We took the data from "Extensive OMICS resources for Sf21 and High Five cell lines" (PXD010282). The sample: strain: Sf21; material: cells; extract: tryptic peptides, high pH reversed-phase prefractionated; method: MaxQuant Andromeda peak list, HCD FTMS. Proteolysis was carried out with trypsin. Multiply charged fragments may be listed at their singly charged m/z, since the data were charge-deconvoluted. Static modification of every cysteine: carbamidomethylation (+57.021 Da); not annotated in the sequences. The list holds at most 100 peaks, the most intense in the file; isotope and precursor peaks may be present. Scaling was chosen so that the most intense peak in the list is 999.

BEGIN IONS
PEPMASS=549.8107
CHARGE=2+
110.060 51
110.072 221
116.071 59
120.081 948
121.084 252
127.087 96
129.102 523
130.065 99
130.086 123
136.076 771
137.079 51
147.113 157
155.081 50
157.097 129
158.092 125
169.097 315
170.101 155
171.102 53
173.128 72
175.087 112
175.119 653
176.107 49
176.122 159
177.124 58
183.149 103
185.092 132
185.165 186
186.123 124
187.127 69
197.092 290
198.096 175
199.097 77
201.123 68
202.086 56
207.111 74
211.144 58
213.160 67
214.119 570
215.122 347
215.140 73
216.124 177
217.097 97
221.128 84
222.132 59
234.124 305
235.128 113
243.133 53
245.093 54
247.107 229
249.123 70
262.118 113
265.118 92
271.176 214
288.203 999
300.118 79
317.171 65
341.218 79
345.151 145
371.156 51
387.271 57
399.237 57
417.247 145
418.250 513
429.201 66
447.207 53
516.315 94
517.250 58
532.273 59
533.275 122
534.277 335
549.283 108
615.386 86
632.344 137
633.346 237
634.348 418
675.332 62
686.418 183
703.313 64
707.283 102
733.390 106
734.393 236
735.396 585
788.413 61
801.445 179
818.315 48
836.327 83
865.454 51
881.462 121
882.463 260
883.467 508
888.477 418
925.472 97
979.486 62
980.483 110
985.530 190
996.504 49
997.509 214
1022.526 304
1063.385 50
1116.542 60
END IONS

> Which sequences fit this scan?
LPSDAVEVLR
Certainty: near certain, 99%
Could also be: n/a

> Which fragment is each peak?
y1-NH3: 158.092
y1: 175.119
y1 13C: 176.122
a2: 183.149
b2: 211.144
y2-NH3: 271.176
y2: 288.203
PSD internal: 300.118
PSDA internal: 371.156
y3: 387.271
y4: 516.315
y5: 615.386
y6: 686.418
y7: 801.445
y8: 888.477
y9: 985.530

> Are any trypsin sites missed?
Zero missed sites.

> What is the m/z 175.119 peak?
m/z 175.119: y1, the last residue (R), charge 1+.